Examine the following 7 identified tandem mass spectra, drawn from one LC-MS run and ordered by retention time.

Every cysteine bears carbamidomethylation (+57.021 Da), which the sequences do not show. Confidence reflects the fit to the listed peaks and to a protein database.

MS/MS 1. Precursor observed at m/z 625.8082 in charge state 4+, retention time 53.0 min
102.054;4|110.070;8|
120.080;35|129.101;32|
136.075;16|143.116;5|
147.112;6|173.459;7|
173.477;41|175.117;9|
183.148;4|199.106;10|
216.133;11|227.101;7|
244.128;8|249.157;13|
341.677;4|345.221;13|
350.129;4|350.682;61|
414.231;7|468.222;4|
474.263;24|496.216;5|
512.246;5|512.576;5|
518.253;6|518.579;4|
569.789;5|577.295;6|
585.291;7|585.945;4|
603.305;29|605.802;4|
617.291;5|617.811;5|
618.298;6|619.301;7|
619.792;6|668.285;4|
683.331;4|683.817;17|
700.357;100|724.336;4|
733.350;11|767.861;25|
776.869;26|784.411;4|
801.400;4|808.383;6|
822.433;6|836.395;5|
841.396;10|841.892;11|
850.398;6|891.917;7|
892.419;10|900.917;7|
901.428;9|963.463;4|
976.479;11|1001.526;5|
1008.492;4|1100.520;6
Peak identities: 175.117 -> y1 | 345.221 -> y3 | 474.263 -> y4 | 603.305 -> y5 | 700.357 -> y6 | 350.682 -> y6^2 | 801.400 -> y7 | 518.253 -> y9^2 | 414.231 -> b4 | 577.295 -> b5 | 963.463 -> b9 | 1100.520 -> b10 | 619.301 -> b11^2 | 683.817 -> b12^2 | 733.350 -> b13^2 | 776.869 -> b14^2 | 850.398 -> b15^2 | 900.917 -> b16^2 | 585.291 -> y5-H2O | 683.331 -> y6-NH3 | 341.677 -> y6-H2O^2 | 199.106 -> b4-NH3^2 | 724.336 -> b13-H2O^2 | 767.861 -> b14-H2O^2 | 841.396 -> b15-H2O^2 | 841.892 -> b15-NH3^2 | 891.917 -> b16-H2O^2 | 892.419 -> b16-NH3^2 | 227.101 -> internal PE | 350.129 -> internal ADY | 102.054 -> imm(E) | 110.070 -> imm(H) | 120.080 -> imm(F) | 136.075 -> imm(Y)
Top hit: KVADYIGSEHHEVSFTPEEGIR
Probability correct: 99%
Runners-up: nothing close
Modifications: none
Measured neutral mass: 2499.204 Da
Order not fixed by the main ion series: K1-D4, I6-E9, G20-I21

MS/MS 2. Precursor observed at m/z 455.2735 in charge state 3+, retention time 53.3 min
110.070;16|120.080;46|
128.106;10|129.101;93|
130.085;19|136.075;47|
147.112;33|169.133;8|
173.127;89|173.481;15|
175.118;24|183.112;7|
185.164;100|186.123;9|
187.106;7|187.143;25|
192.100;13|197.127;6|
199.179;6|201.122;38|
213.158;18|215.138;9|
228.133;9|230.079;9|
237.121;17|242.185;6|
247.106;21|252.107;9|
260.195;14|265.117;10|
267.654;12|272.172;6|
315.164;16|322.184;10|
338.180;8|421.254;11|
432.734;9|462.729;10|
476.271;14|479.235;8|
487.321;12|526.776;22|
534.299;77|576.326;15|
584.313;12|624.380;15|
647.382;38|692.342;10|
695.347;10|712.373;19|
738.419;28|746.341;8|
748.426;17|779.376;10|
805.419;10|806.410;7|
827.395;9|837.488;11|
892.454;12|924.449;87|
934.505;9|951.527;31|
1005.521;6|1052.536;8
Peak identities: 147.112 -> y1 | 260.195 -> y2 | 187.143 -> y3^2 | 487.321 -> y4 | 624.380 -> y5 | 738.419 -> y6 | 837.488 -> y7 | 951.527 -> y8 | 476.271 -> y8^2 | 576.326 -> y10^2 | 213.158 -> b2 | 129.101 -> y1-H2O | 130.085 -> y1-NH3 | 242.185 -> y2-H2O | 934.505 -> y8-NH3 | 185.164 -> a2 | 315.164 -> internal SLN | 479.235 -> internal NHNL | 110.070 -> imm(H)
Top hit: LVSLNVNHNLLK
Probability correct: 99%
Runners-up: nothing close
Modifications: none
Measured neutral mass: 1362.799 Da
Order not fixed by the main ion series: L1-V2, S3-L4

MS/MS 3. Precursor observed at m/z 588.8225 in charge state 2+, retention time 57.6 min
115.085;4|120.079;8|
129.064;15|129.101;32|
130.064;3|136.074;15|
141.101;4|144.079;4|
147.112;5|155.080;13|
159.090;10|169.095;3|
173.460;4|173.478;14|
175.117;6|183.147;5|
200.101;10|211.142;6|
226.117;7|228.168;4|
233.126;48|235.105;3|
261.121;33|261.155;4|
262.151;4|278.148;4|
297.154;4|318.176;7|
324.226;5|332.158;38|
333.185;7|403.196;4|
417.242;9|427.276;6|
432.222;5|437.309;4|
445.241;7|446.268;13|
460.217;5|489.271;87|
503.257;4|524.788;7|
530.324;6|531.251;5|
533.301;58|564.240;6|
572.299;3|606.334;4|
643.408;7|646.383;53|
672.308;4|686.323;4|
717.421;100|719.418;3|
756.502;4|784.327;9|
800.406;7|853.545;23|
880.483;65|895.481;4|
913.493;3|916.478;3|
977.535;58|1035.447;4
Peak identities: 175.117 -> y1 | 262.151 -> y2 | 333.185 -> y3 | 446.268 -> y4 | 533.301 -> y5 | 646.383 -> y6 | 717.421 -> y7 | 880.483 -> y8 | 977.535 -> y9 | 489.271 -> y9^2 | 524.788 -> y10^2 | 129.064 -> b2 | 200.101 -> b3 | 297.154 -> b4 | 460.217 -> b5 | 531.251 -> b6 | 432.222 -> a5 | 503.257 -> a6 | 141.101 -> internal AP-CO | 169.095 -> internal AP | 226.117 -> internal GAP | 233.126 -> internal PY-CO | 235.105 -> internal YA | 261.121 -> internal PY | 332.158 -> internal APY | 403.196 -> internal APYA | 445.241 -> internal PYAL | 136.074 -> imm(Y)
Top hit: AGAPYALSLASR
Probability correct: 99%
Runners-up: nothing close
Modifications: none
Measured neutral mass: 1175.630 Da
Order not fixed by the main ion series: A1-G2

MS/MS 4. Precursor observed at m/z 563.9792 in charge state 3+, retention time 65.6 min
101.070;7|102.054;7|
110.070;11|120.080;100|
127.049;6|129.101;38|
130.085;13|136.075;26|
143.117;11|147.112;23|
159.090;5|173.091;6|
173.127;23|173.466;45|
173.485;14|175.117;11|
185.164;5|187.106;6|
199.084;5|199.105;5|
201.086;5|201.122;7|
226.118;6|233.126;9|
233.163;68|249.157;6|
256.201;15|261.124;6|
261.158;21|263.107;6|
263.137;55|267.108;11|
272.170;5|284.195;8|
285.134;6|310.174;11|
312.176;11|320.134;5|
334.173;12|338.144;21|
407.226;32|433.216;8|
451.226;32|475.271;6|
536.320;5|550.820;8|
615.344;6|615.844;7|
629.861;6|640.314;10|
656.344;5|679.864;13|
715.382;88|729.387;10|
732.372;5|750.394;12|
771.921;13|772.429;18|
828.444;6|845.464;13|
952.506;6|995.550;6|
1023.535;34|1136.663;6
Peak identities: 147.112 -> y1 | 310.174 -> y2 | 407.226 -> y3 | 845.464 -> y7 | 550.820 -> y9^2 | 615.344 -> y10^2 | 679.864 -> y11^2 | 715.382 -> y12^2 | 771.921 -> y13^2 | 261.158 -> b2 | 129.101 -> y1-H2O | 130.085 -> y1-NH3 | 828.444 -> y7-NH3 | 233.163 -> a2 | 173.091 -> internal AE-CO | 201.086 -> internal AE | 102.054 -> imm(E) | 120.080 -> imm(F) | 136.075 -> imm(Y) | 615.844 -> y10^2 iso1 | 772.429 -> y13^2 iso1
Top hit: FLAEEVRPVLEPYK
Probability correct: 99%
Runners-up: nothing close
Modifications: none
Measured neutral mass: 1688.916 Da
Order not fixed by the main ion series: V6-R7, P8-E11

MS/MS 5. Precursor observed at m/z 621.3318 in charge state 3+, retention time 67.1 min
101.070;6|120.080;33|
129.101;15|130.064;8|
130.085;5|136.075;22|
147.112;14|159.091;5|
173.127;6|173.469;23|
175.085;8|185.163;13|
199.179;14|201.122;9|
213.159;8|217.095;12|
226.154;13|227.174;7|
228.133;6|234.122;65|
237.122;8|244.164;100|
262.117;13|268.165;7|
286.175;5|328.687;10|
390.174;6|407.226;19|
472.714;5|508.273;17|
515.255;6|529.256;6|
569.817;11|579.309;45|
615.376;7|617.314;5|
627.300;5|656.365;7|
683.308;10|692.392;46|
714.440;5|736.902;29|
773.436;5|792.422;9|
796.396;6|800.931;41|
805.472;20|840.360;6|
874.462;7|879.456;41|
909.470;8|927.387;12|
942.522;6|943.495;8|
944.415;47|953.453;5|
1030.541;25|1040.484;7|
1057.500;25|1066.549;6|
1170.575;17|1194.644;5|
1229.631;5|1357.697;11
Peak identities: 147.112 -> y1 | 244.164 -> y2 | 407.226 -> y3 | 508.273 -> y4 | 579.309 -> y5 | 692.392 -> y6 | 805.472 -> y7 | 736.902 -> y13^2 | 800.931 -> y14^2 | 874.462 -> y15^2 | 262.117 -> b2 | 390.174 -> b3 | 617.314 -> b5 | 944.415 -> b8 | 472.714 -> b8^2 | 1057.500 -> b9 | 529.256 -> b9^2 | 1170.575 -> b10 | 129.101 -> y1-H2O | 130.085 -> y1-NH3 | 226.154 -> y2-H2O | 792.422 -> y14-NH3^2 | 927.387 -> b8-NH3 | 234.122 -> a2 | 199.179 -> internal IL-CO | 227.174 -> internal IL | 268.165 -> internal IAT-H2O | 286.175 -> internal IAT | 101.070 -> imm(Q) | 120.080 -> imm(F) | 136.075 -> imm(Y)
Top hit: NFQARPDDILIATYPK
Probability correct: 99%
Runners-up: nothing close
Modifications: none
Measured neutral mass: 1860.974 Da
Order not fixed by the main ion series: A4-R5, P6-D8

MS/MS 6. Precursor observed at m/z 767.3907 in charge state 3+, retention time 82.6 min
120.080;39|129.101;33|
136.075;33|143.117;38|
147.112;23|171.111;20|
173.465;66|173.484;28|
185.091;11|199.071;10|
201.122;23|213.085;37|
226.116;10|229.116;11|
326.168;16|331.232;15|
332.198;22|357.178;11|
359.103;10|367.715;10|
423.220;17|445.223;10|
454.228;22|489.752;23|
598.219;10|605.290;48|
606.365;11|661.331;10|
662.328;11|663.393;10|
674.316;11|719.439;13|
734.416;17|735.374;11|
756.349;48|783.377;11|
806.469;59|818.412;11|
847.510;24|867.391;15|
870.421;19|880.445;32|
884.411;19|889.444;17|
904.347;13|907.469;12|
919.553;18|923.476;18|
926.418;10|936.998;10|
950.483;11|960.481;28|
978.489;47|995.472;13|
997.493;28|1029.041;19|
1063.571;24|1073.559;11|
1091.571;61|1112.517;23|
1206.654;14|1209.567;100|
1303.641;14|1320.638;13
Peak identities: 147.112 -> y1 | 423.220 -> y3 | 756.349 -> y6 | 884.411 -> y7 | 997.493 -> y8 | 1112.517 -> y9 | 1209.567 -> y10 | 605.290 -> y10^2 | 923.476 -> y16^2 | 907.469 -> b8 | 454.228 -> b8^2 | 978.489 -> b9 | 489.752 -> b9^2 | 1091.571 -> b10 | 1303.641 -> b12 | 129.101 -> y1-H2O | 867.391 -> y7-NH3 | 818.412 -> b7-H2O | 889.444 -> b8-H2O | 445.223 -> b8-H2O^2 | 960.481 -> b9-H2O | 1073.559 -> b10-H2O | 185.091 -> internal DP-CO | 201.122 -> internal DL-CO | 213.085 -> internal DP | 226.116 -> internal PQ | 229.116 -> internal DL | 326.168 -> internal DPI | 120.080 -> imm(F)
Top hit: EDPIRPQAALPDLQGFEFEK
Probability correct: 99%
Runners-up: nothing close
Modifications: none
Measured neutral mass: 2299.150 Da
Order not fixed by the main ion series: E1-I4, R5-A8, G15-E17, F18-E19

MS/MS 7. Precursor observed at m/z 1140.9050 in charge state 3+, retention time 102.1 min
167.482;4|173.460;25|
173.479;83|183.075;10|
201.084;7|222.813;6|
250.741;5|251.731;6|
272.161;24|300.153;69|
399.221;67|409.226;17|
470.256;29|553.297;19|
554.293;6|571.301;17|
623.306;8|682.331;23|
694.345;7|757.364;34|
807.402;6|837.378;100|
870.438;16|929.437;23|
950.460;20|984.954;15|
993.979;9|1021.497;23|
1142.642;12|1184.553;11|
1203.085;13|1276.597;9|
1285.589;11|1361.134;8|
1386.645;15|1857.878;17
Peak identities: 409.226 -> y3 | 837.378 -> y7 | 950.460 -> y8 | 1021.497 -> y9 | 1184.553 -> y10 | 1285.589 -> y11 | 1386.645 -> y12 | 1857.878 -> y17 | 929.437 -> y17^2 | 201.084 -> b2 | 300.153 -> b3 | 399.221 -> b4 | 470.256 -> b5 | 571.301 -> b6 | 757.364 -> b8 | 870.438 -> b9 | 984.954 -> y18-NH3^2 | 183.075 -> b2-H2O | 553.297 -> b6-H2O | 682.331 -> b7-H2O | 272.161 -> a3
Top hit: (ac)-SAVVATEGLFFSALQPSTSVTTYAIPTDDHPR
Probability correct: 90%
Runners-up: nothing close
Modifications: acetylation on the N-terminus
Measured neutral mass: 3419.693 Da
Order not fixed by the main ion series: S1-A2, E7-G8, F10-Q15, P16-V20, P26-D29, H30-R32

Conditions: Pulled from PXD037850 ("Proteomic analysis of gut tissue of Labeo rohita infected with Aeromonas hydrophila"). Organism(s): Labeo rohita. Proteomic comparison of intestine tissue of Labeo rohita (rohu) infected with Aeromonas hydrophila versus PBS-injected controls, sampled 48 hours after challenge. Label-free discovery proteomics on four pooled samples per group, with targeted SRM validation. Experimental condition: material: intestine tissue; treatment: vehicle (PBS injection); time: 48 hours post infection. Digestion protease: trypsin. Mass spectrometer Orbitrap Fusion, fragmentation HCD.